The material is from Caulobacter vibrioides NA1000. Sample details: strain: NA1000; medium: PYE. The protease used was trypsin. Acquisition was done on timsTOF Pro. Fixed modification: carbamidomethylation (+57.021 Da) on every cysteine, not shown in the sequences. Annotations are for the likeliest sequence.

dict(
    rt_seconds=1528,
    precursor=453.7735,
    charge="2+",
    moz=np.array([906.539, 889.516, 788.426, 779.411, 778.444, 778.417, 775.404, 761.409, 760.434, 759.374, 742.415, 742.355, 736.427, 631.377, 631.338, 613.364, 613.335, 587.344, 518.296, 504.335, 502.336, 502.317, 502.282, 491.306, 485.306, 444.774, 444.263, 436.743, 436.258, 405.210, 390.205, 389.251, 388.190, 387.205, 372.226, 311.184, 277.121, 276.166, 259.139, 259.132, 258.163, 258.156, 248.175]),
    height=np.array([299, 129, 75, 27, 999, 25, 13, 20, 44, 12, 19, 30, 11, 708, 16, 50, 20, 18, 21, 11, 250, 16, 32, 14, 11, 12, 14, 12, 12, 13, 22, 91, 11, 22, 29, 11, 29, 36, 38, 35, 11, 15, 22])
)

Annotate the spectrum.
{"389.25": "y3 +LTR", "502.34": "y4 +I", "778.44": "y6 +FE", "276.17": "b2 +KF", "405.21": "b3 +E", "518.30": "b4 +I", "631.38": "b5 +L", "258.16": "y2-18", "372.23": "y3-17", "485.31": "y4-17", "760.43": "y6-18", "761.41": "y6-17", "258.16": "b2-18", "259.14": "b2-17", "387.21": "b3-18", "388.19": "b3-17", "613.36": "b5-18", "248.18": "a2", "444.77": "prec-18^2", "906.54": "prec", "390.21": "internal FEI"}

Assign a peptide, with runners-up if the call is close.
1) KFEILTR [0.99]

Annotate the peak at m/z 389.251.
m/z 389.251 is y3: the last 3 residues (LTR), charge 1+.